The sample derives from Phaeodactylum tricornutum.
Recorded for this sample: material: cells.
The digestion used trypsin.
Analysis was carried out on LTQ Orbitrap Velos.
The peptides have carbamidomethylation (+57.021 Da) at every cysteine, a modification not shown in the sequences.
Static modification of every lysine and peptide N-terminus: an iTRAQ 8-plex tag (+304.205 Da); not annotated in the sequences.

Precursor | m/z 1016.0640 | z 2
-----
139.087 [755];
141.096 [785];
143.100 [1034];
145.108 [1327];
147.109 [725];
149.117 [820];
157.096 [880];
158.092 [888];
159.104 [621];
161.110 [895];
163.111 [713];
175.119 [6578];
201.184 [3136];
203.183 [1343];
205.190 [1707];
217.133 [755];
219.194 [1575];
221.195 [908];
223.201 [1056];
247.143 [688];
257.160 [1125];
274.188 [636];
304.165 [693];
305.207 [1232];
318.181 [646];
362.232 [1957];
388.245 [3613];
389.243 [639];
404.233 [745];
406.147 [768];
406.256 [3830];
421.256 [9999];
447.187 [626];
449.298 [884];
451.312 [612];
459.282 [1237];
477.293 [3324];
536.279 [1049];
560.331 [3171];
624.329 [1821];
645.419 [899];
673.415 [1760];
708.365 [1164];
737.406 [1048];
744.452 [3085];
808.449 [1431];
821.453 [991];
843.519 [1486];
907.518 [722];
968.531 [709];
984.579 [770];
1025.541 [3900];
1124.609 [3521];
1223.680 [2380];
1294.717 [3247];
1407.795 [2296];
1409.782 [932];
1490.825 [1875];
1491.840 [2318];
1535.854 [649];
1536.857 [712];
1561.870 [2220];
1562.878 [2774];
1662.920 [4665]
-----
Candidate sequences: {"TAM[+15.9949]LAVVGFIATDFVR": 0.99}
Molecular formula: C86[13C]7H151N22[15N]O25S | Precursor error: -2.1 ppm | Backbone bonds with an ion: 14 of 15 | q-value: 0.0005 | Neutral mass: 2030.113 Da | Residues the ladder does not order: A11-T12
Fragment matches: 175.119: y1, 274.188: y2, 421.256: y3, 536.279: y4, 708.365: y6, 821.453: y7, 968.531: y8, 1025.541: y9, 1124.609: y10, 1223.680: y11, 1294.717: y12, 1407.795: y13, 406.256: b1, 477.293: b2, 624.329: b3, 737.406: b4, 808.449: b5, 907.518: b6, 158.092: y1-17, 257.160: y2-17, 404.233: y3-17, 1490.825: y14-64, 1561.870: y15-64, 459.282: b2-18, 560.331: b3-64, 673.415: b4-64, 744.452: b5-64, 843.519: b6-64, 449.298: a2, 157.096: internal-VG, 247.143: internal-FV, 304.165: internal-VGF, 318.181: internal-GFI, 1491.840: y14-64 M+1, 1562.878: y15-64 M+1